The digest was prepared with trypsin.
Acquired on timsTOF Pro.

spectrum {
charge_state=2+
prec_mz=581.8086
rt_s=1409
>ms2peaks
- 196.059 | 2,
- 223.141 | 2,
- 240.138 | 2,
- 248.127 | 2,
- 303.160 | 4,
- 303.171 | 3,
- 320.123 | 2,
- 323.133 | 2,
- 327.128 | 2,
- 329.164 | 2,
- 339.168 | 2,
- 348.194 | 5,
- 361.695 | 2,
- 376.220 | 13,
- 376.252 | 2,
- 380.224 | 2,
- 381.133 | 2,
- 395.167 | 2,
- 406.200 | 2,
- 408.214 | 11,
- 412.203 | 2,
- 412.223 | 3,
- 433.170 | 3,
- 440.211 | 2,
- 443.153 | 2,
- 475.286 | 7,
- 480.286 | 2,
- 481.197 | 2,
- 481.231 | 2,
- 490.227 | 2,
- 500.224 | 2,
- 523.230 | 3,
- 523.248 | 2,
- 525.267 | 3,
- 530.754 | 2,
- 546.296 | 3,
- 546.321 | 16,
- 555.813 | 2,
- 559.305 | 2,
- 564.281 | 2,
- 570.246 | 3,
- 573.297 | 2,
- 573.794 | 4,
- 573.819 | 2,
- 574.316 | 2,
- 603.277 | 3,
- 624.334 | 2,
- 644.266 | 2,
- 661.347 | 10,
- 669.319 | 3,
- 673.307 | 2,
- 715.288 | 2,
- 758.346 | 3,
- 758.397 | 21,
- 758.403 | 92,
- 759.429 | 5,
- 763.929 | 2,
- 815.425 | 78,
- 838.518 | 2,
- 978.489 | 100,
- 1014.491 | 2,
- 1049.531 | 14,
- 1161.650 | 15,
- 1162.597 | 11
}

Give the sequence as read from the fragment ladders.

The precursor at m/z 581.8086, charge 2+, has a neutral mass of 1161.603 Da.

y ions, from the C-terminus, starting at water plus a proton (19.018):
y 376.220: +357.202 = residues left unassigned
y 475.286: +99.066 = V
y 546.321: +71.035 = A
y 661.347: +115.026 = D
y 758.403: +97.056 = P
y 815.425: +57.022 = G
y 978.489: +163.064 = Y
y 1049.531: +71.042 = A
Subtract the last y ion from the whole peptide (MH+): 113.08 = L/I

Reading, N- to C-terminus: LAYGPDAV[gap 357.202] (unresolved stretches are given as masses). L stands for leucine or isoleucine, which have the same mass.

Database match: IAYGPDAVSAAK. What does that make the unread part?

357.202: SAAK, 357.201 by calculation
The whole peptide comes to 1161.603 Da, against 1161.603 measured.

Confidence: very high, 99%
Peak labels: y4 (376.22); y5 +V (475.29); y6 +A (546.32); y7 +D (661.35); y8 +P (758.40); y9 +G (815.43); y9^2 (408.21); y10 +Y (978.49); y11 +A (1049.53); y11^2 (525.27); b3 +IAY (348.19); y10-NH3^2 (481.23); p-NH3^2 (573.30); int. YGPD (433.17)